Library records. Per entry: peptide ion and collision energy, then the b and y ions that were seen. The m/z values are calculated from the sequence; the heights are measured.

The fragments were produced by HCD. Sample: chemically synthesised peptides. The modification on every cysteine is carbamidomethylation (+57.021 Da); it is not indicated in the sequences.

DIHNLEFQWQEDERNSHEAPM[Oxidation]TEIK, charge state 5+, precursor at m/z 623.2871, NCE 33
[147.113,40] [y1] [229.118,6] [b2] [260.197,31] [y2]
[297.156,4] [b5++] [361.677,12] [b6++] [366.177,39] [b3]
[367.691,13] [y6++] [435.211,13] [b7++] [480.220,58] [b4]
[490.287,5] [y4] [519.916,7] [y13+++] [536.261,9] [y9++]
[593.304,60] [b5] [601.272,9] [y15+++] [643.958,11] [y16+++]
[705.985,29] [y17+++] [714.849,7] [y12++] [722.347,100] [b6]
[734.375,27] [y6] [779.370,9] [y13++] [805.412,17] [y7]
[836.883,6] [y14++] [869.415,27] [b7] [901.405,14] [y15++]
[934.455,11] [y8] [965.434,7] [y16++] [997.474,6] [b8]

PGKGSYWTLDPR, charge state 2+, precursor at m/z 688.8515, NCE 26
[175.119,2] [y1] [272.172,100] [y2] [283.176,3] [b3]
[340.198,1] [b4] [387.199,1] [y3] [427.230,1] [b5]
[500.283,1] [y4] [590.293,3] [b6] [601.330,2] [y5]
[611.814,1] [y10++] [640.325,2] [y11++] [776.373,2] [b7]
[787.410,2] [y6] [877.420,2] [b8] [950.473,2] [y7]
[990.504,1] [b9] [1037.505,2] [y8] [1094.526,4] [y9]
[1105.531,70] [b10]

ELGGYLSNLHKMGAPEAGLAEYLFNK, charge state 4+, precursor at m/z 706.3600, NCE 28
[147.113,16] [y1] [243.134,17] [b2] [261.156,32] [y2]
[261.158,32] [y4++] [407.211,5] [y6++] [408.224,48] [y3]
[442.729,8] [y7++] [499.271,6] [y8++] [520.240,4] [b5]
[521.308,27] [y4] [563.301,6] [y10++] [627.822,4] [y11++]
[676.348,21] [y12++] [684.372,73] [y5] [720.356,5] [b7]
[736.372,6] [b14++] [768.400,9] [y21+++] [813.414,78] [y6]
[849.419,16] [b16++] [854.761,5] [b24+++] [860.769,18] [y24+++]
[869.945,8] [y16++] [884.451,100] [y7] [884.938,15] [b17++]
[913.449,25] [b18++] [938.475,11] [y17++] [947.483,12] [b9]
[969.991,7] [b19++] [995.017,5] [y18++] [1054.557,17] [y9]
[1070.031,5] [b21++] [1125.594,11] [y10]

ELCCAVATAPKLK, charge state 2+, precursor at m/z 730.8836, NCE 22
[147.113,12] [y1] [243.134,9] [b2] [260.197,10] [y2]
[403.165,15] [b3] [485.345,49] [y4] [556.382,26] [y5]
[563.195,7] [b4] [609.820,86] [y11++] [634.232,18] [b5]
[657.429,35] [y6] [666.362,14] [y12++] [728.466,100] [y7]
[733.301,23] [b6] [804.338,17] [b7] [827.535,49] [y8]
[898.572,30] [y9] [905.386,12] [b8] [1058.603,30] [y10]
[1218.633,20] [y11]

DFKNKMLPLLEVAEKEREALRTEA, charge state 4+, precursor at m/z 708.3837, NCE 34
[263.103,8] [b2] [382.692,3] [b6++] [439.234,8] [b7++]
[468.248,4] [y12+++] [473.259,6] [y8++] [487.760,7] [b8++]
[501.270,7] [y13+++] [505.241,4] [b4] [537.781,3] [y9++]
[544.302,14] [b9++] [581.979,9] [y15+++] [589.330,2] [y5]
[600.844,5] [b10++] [601.828,15] [y10++] [633.336,6] [b5]
[652.025,45] [y17+++] [660.367,4] [y6] [665.365,5] [b11++]
[666.349,16] [y11++] [689.720,3] [y18+++] [701.868,56] [y12++]
[714.900,2] [b12++] [751.402,59] [y13++] [764.376,7] [b6]
[776.098,2] [y20+++] [789.410,2] [y7] [814.112,2] [y21+++]
[815.923,100] [y14++] [856.811,9] [y22+++] [872.465,97] [y15++]
[877.460,20] [b7] [929.007,28] [y16++] [945.511,5] [y8]
[977.534,61] [y17++] [1034.076,6] [y18++] [1087.597,4] [b9]
[1099.596,4] [y19++]

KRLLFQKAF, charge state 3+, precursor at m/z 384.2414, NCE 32
[166.086,100] [y1] [183.113,2] [y3++] [199.647,6] [b3++]
[237.123,20] [y2] [256.189,3] [b4++] [285.203,13] [b2]
[320.676,7] [y5++] [329.724,9] [b5++] [365.218,53] [y3]
[393.753,5] [b6++] [398.287,12] [b3] [457.800,11] [b7++]
[493.277,13] [y4] [493.319,9] [b8++] [511.371,25] [b4]
[511.811,5] [y8++] [640.345,14] [y5] [658.440,28] [b5]
[786.498,38] [b6] [914.593,1] [b7]

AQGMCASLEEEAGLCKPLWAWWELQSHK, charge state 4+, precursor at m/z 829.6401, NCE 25
[147.113,12] [y1] [200.103,100] [b2] [257.124,52] [b3]
[371.198,8] [y6++] [371.204,8] [y3] [464.238,8] [y7++]
[499.262,10] [y4] [557.277,20] [y8++] [592.796,11] [y9++]
[612.346,20] [y5] [685.836,7] [y10++] [704.028,6] [y17+++]
[741.389,33] [y6] [790.904,15] [y12++] [854.952,14] [y13++]
[899.776,8] [y22+++] [923.455,24] [y23+++] [927.468,43] [y7]
[934.967,22] [y14++] [976.798,33] [y24+++] [991.509,13] [y15++]
[1020.020,34] [y16++] [1039.486,39] [y26+++] [1055.538,34] [y17++]
[1113.548,27] [y8] [1120.059,19] [y18++] [1184.581,38] [y19++]
[1184.585,38] [y9] [1249.102,22] [y20++] [1305.644,13] [y21++]
[1349.160,21] [y22++] [1370.664,7] [y10] [1384.679,9] [y23++]
[1580.801,8] [y12]

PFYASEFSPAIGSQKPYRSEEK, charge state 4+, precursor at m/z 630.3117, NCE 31
[147.113,5] [y1] [245.128,18] [b2] [276.155,8] [y2]
[408.192,15] [b3] [436.890,1] [y11+++] [454.727,3] [y7++]
[474.584,6] [y12+++] [479.229,13] [b4] [492.230,2] [y4]
[498.263,1] [y13+++] [518.775,2] [y8++] [530.614,86] [y14+++]
[559.625,10] [y15+++] [566.261,8] [b5] [582.804,1] [y9++]
[626.320,10] [y10++] [648.331,1] [y5] [654.831,58] [y11++]
[695.304,29] [b6] [704.352,1] [y19+++] [711.373,43] [y12++]
[746.891,36] [y13++] [795.418,100] [y14++] [838.934,19] [y15++]
[842.372,12] [b7] [908.447,17] [y7] [912.468,7] [y16++]
[929.404,7] [b8] [1020.505,4] [y18++] [1036.542,2] [y8]
[1056.024,2] [y19++] [1097.494,3] [b10] [1251.633,1] [y10]
[1308.654,2] [y11]